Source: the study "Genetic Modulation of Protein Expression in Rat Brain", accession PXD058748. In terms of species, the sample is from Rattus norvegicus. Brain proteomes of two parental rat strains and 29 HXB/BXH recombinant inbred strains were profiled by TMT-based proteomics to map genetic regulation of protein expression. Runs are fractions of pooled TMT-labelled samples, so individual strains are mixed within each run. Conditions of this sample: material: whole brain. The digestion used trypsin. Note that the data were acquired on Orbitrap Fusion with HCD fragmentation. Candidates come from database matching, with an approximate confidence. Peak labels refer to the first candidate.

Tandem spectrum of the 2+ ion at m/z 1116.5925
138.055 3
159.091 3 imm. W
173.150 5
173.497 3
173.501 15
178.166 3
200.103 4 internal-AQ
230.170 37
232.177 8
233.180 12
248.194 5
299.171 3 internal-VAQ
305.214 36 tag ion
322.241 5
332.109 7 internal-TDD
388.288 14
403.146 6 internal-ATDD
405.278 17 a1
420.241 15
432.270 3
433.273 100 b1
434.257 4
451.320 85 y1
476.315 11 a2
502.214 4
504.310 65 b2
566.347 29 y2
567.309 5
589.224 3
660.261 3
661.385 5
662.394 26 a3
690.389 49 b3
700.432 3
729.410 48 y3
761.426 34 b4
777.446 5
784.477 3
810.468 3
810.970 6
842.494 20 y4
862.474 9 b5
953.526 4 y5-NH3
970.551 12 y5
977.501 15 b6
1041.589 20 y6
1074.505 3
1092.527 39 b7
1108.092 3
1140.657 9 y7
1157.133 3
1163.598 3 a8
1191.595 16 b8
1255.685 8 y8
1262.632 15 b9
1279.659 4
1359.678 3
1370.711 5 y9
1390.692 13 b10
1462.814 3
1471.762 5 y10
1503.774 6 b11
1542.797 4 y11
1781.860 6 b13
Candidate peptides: {"[TMTpro]-QAWATDDVAQIYDK[TMTpro]": "99%"}
Mods: a TMTpro tag on the N-terminus and a TMTpro tag on K14 | Precursor error: -0.7 ppm | Matched intensity: 79% | Bonds covered: 13 of 13 | Protein match: CCR4-NOT transcription complex, subunit 1 (Cnot1, G3V7M0) | Location: 1601-1614 | Organism: Rattus norvegicus | Stretches of unproven order: none